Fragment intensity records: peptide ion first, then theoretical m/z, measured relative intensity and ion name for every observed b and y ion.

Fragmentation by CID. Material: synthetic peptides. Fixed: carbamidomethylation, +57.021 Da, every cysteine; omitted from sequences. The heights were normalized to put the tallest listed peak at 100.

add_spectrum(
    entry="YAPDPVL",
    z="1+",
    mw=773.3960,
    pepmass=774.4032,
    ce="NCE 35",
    peak_list=[(328.223,22.0,"y3+"),(443.250,2.0,"y4+"),(447.187,2.0,"b4+"),(540.303,100.0,"y5+"),(544.240,2.0,"b5+"),(611.340,2.0,"y6+"),(643.309,19.0,"b6+")]
)

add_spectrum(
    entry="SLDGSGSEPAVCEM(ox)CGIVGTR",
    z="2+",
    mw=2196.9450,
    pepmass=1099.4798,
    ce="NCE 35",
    peak_list=[(333.188,8.0,"y3+"),(432.257,11.0,"y4+"),(545.341,1.0,"y5+"),(602.362,3.0,"y6+"),(604.257,2.0,"b7+"),(733.300,24.0,"b8+"),(762.393,7.0,"y7+"),(797.855,2.0,"y14++"),(841.371,2.0,"y15++"),(869.881,5.0,"y16++"),(901.390,6.0,"b10+"),(909.428,6.0,"y8+"),(913.398,4.0,"y17++"),(941.908,16.0,"y18++"),(999.422,11.0,"y19++"),(1000.458,23.0,"b11+"),(1038.471,12.0,"y9+"),(1160.489,4.0,"b12+"),(1198.501,58.0,"y10+"),(1289.531,3.0,"b13+"),(1297.570,15.0,"y11+"),(1368.607,3.0,"y12+"),(1436.567,3.0,"b14+"),(1465.660,100.0,"y13+"),(1594.702,7.0,"y14+"),(1596.597,3.0,"b15+"),(1681.734,2.0,"y15+"),(1738.756,3.0,"y16+"),(1766.703,5.0,"b17+"),(1865.771,12.0,"b18+")]
)

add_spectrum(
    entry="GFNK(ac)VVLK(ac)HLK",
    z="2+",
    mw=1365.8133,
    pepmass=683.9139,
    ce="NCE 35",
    peak_list=[(205.097,1.0,"b2+"),(260.197,8.0,"y2+"),(319.140,5.0,"b3+"),(340.726,1.0,"y5++"),(390.261,2.0,"y6++"),(397.256,35.0,"y3+"),(400.737,1.0,"b7++"),(489.246,37.0,"b4+"),(524.847,16.0,"y8++"),(554.319,9.0,"b9++"),(567.361,50.0,"y4+"),(581.869,33.0,"y9++"),(588.314,21.0,"b5+"),(610.861,2.0,"b10++"),(655.403,7.0,"y10++"),(687.382,1.0,"b6+"),(779.514,100.0,"y6+"),(800.466,13.0,"b7+"),(878.582,66.0,"y7+"),(970.572,15.0,"b8+"),(1048.688,10.0,"y8+"),(1107.631,15.0,"b9+"),(1162.731,3.0,"y9+"),(1220.715,19.0,"b10+")]
)

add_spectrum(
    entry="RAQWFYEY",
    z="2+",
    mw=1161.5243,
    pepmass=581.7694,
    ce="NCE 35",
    peak_list=[(182.081,27.0,"y1+"),(228.146,2.0,"b2+"),(311.124,14.0,"y2+"),(356.204,14.0,"b3+"),(426.711,9.0,"b6++"),(474.187,28.0,"y3+"),(491.233,52.0,"b7++"),(542.283,16.0,"b4+"),(621.255,11.0,"y4+"),(689.352,49.0,"b5+"),(807.335,9.0,"y5+"),(852.415,55.0,"b6+"),(935.393,2.0,"y6+"),(981.458,100.0,"b7+")]
)

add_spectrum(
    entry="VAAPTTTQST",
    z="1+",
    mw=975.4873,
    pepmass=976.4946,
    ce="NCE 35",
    peak_list=[(436.204,2.0,"y4+"),(440.250,2.0,"b5+"),(537.251,3.0,"y5+"),(541.298,6.0,"b6+"),(642.346,8.0,"b7+"),(735.352,100.0,"y7+"),(770.404,44.0,"b8+"),(806.389,66.0,"y8+"),(857.436,25.0,"b9+"),(877.426,1.0,"y9+")]
)

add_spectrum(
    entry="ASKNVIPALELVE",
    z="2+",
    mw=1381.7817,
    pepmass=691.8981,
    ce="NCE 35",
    peak_list=[(247.129,2.0,"y2+"),(360.213,2.0,"y3+"),(489.255,5.0,"y4+"),(500.283,8.0,"b5+"),(512.295,7.0,"b10++"),(568.837,13.0,"b11++"),(602.340,3.0,"y5+"),(612.864,4.0,"y11++"),(613.367,95.0,"b6+"),(618.372,26.0,"b12++"),(656.380,3.0,"y12++"),(673.377,8.0,"y6+"),(710.420,2.0,"b7+"),(770.429,100.0,"y7+"),(781.457,4.0,"b8+"),(883.513,8.0,"y8+"),(894.541,11.0,"b9+"),(1023.583,8.0,"b10+"),(1096.625,1.0,"y10+"),(1136.667,9.0,"b11+"),(1235.736,2.0,"b12+")]
)

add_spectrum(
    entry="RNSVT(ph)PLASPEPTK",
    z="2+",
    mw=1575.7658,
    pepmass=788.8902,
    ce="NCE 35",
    peak_list=[(271.151,4.0,"b2+"),(345.213,19.0,"y3+"),(358.183,4.0,"b3+"),(457.252,12.0,"b4+"),(474.256,2.0,"y4+"),(503.740,4.0,"b9++"),(552.266,1.0,"b10++"),(560.768,2.0,"y10++"),(571.309,17.0,"y5+"),(610.302,4.0,"y11++"),(616.787,3.0,"b11++"),(638.266,5.0,"b5+"),(658.341,32.0,"y6+"),(710.840,2.0,"y13++"),(715.837,3.0,"b13++"),(729.378,8.0,"y7+"),(735.319,4.0,"b6+"),(848.403,3.0,"b7+"),(919.440,18.0,"b8+"),(939.515,100.0,"y9+"),(1006.472,4.0,"b9+"),(1103.525,2.0,"b10+"),(1120.529,3.0,"y10+"),(1232.567,12.0,"b11+"),(1306.629,6.0,"y12+"),(1430.667,1.0,"b13+")]
)

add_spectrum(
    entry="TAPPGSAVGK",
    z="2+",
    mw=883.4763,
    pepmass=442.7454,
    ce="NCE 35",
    peak_list=[(173.092,2.0,"b2+"),(356.703,100.0,"y8++"),(615.346,2.0,"y7+"),(712.399,10.0,"y8+")]
)

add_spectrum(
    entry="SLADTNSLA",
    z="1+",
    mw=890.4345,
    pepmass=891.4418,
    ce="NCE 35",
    peak_list=[(387.187,3.0,"b4+"),(404.214,2.0,"y4+"),(488.235,7.0,"b5+"),(505.262,4.0,"y5+"),(602.278,20.0,"b6+"),(620.289,4.0,"y6+"),(689.310,25.0,"b7+"),(691.326,9.0,"y7+"),(802.394,100.0,"b8+")]
)